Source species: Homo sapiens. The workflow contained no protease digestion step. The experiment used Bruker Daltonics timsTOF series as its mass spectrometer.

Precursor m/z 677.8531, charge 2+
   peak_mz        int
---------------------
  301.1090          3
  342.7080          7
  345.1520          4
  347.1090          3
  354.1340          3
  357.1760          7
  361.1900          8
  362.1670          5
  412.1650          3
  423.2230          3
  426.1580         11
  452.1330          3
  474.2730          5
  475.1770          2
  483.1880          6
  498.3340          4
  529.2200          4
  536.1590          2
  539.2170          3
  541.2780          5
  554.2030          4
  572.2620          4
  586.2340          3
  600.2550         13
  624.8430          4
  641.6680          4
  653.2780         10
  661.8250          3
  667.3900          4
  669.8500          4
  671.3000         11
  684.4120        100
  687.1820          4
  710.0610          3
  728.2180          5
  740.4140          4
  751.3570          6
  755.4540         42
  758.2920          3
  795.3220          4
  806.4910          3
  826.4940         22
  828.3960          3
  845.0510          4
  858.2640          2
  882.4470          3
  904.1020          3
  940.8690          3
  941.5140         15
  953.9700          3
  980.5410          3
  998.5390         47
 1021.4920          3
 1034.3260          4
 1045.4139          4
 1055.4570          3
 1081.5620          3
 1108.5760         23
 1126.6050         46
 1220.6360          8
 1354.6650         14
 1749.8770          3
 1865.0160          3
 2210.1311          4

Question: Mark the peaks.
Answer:
| m/z | ion |
|---|---|
| 301.1090 | QGD internal |
| 357.1760 | b(3) |
| 361.1900 | y(2) |
| 474.2730 | y(3) |
| 529.2200 | b(5) |
| 572.2620 | a(6) |
| 600.2550 | b(6) |
| 653.2780 | b(7)-H2O |
| 667.3900 | y(5)-NH3 |
| 671.3000 | b(7) |
| 684.4120 | y(5) |
| 755.4540 | y(6) |
| 826.4940 | y(7) |
| 941.5140 | y(8) |
| 980.5410 | y(9)-H2O |
| 998.5390 | y(9) |
| 1108.5760 | y(10)-H2O |
| 1126.6050 | y(10) |

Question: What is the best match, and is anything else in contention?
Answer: VEQGDAAPLLRW (confidence 99%)

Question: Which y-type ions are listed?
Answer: y2, y3, y5, y6, y7, y8, y9 and y10.

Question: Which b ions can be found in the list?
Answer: b3, b5, b6 and b7.